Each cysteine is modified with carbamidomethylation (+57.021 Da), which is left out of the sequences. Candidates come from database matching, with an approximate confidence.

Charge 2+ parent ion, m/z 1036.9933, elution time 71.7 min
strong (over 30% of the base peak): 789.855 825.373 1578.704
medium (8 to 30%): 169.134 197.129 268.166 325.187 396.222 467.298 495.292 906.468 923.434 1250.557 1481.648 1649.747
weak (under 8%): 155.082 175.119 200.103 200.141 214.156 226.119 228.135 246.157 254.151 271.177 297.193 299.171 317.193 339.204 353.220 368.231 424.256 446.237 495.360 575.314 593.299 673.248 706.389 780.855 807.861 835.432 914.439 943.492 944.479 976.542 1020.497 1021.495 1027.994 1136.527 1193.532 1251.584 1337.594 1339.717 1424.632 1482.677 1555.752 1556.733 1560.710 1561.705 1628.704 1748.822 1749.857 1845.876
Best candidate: unidentified
Measured neutral mass: 2071.972 Da

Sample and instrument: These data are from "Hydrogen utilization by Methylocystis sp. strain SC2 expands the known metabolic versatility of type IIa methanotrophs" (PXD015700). Material from Methylocystis hydrogenophila was analysed. Experimental condition: strain: SC2; material: cells. The proteins were cleaved with trypsin. Run on Q Exactive.